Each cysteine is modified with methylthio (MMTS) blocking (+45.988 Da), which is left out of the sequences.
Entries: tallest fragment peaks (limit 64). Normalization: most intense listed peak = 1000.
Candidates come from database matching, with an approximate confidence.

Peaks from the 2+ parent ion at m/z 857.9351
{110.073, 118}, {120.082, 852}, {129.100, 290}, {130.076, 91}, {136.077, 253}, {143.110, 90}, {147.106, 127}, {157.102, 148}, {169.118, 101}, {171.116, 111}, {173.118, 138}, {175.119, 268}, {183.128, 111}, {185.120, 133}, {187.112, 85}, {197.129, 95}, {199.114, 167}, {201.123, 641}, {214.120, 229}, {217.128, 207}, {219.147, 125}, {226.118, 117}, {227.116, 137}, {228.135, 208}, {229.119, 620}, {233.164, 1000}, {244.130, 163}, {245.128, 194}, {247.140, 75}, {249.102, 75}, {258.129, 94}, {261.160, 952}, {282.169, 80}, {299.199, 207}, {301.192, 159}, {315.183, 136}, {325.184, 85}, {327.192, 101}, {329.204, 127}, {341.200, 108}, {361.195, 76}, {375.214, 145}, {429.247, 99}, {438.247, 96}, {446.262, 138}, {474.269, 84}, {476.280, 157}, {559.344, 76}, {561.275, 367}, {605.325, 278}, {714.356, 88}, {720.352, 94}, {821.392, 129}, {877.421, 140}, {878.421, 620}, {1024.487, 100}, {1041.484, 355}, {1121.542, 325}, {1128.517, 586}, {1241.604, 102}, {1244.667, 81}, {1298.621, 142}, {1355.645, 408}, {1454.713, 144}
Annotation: 233.16 [a(2)]; 261.16 [b(2)]; 120.08 [imm. F]; 201.12 [LS internal]; 878.42 [y(8)]; 1128.52 [y(10)]; 1355.65 [y(13)]; 1041.48 [y(9)]; 605.33 [y(5)]; 175.12 [y(1)]; 136.08 [imm. Y]; 214.12 [VGG internal]; 228.14 [GGL internal]; 476.28 [y(4)]; 1454.71 [y(14)]; 1298.62 [y(12)]; 821.39 [y(7)]; 1241.60 [y(11)]; 720.35 [y(6)]; 474.27 [b(5)]
Best hit: LFVGGLSYGTDETSLR
Match confidence: 0.99
Other contenders: n/a
Calculated mass: 1713.8574 Da | Share of listed intensity explained: 54% | Cleavages seen: 12 of 15 | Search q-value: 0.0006 | Residues the ladder does not order: L1-F2, T13-L15

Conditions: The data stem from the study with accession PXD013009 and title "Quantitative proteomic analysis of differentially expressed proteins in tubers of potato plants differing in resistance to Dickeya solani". Source species: Solanum tuberosum. Sample conditions: material: tuber tissue. Enzyme used for proteolysis: trypsin. Instrument of acquisition: Q Exactive.